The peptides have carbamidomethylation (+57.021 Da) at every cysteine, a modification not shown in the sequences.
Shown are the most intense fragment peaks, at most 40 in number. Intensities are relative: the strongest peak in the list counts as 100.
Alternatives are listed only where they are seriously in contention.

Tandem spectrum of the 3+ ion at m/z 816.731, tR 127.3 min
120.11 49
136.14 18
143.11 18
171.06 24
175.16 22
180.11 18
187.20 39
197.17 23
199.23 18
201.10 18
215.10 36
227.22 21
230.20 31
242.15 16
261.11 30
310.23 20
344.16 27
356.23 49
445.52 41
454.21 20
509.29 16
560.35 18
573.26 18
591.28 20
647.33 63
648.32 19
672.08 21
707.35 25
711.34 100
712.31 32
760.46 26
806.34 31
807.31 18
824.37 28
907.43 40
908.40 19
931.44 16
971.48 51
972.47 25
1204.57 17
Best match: LM[Oxidation]LADFVTQVEDVFIPM[Oxidation]YER 0.99
Monoisotopic mass: 2447.1753 Da | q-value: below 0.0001 | Organism: Salmonella phage | Neutral mass: 2447.171 Da | Order taken from the database: L1-M2, L3-D5, F6-V7, Q9-V13, P16-E19
Annotation: 175.16 (y1 +R), 711.34 (y5), 824.37 (y6 +I), 971.48 (y7 +F), 261.11 (b2 +LM[Oxidation]), 560.35 (b5 +LAD), 806.34 (b7 +FV), 907.43 (b8 +T), 454.21 (b8^2), 356.23 (b3-H2O or y5^2), 707.35 (b6 or y11^2), 120.11 (immonium F), 136.14 (immonium Y), 712.31 (y5 13C), 807.31 (b7 13C), 908.40 (b8 13C), 972.47 (y7 13C)

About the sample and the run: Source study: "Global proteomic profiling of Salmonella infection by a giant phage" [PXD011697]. Source species: Salmonella phage SPN3US. Sample details: material: cells; medium: M9CA medium with glucose. Protease used: trypsin. Analysis was carried out on Orbitrap Fusion Lumos. Expect fragment mass errors of up to 0.5 m/z.